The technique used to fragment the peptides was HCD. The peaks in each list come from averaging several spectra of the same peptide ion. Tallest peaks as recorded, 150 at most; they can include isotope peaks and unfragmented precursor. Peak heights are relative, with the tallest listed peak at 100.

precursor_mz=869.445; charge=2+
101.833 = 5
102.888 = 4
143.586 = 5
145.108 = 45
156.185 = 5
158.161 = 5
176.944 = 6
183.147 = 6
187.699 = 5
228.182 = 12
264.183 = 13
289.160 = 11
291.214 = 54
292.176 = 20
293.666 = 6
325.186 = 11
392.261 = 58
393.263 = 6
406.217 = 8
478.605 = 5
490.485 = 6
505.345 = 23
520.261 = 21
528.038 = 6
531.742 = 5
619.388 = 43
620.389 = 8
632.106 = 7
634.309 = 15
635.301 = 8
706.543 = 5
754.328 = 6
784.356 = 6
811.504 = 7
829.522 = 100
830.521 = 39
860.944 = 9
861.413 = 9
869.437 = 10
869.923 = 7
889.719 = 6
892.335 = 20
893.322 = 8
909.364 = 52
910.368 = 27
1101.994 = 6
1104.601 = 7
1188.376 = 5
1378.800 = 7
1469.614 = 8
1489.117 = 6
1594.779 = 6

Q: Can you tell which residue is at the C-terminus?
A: Residue: lysine (K).

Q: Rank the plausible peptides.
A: [+144.1021]-FNNNC[+57.0215]DPINLTK[+144.1021] [very high, 99%]

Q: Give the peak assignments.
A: 291.214 (y1 +K[+144.1021]), 392.261 (y2 +T), 505.345 (y3 +L), 619.388 (y4 +N), 829.522 (y6 +PI), 292.176 (b1 +[+144.1021]-F), 406.217 (b2 +N), 520.261 (b3 +N), 634.309 (b4 +N), 909.364 (b6 +C[+57.0215]D), 811.504 (y6-H2O), 892.335 (b6-NH3), 264.183 (a1), 869.437 (precursor++), 325.186 (internal PIN), 145.108 (whole tag), 393.263 (y2 iso1), 620.389 (y4 iso1), 830.521 (y6 iso1), 910.368 (b6 iso1)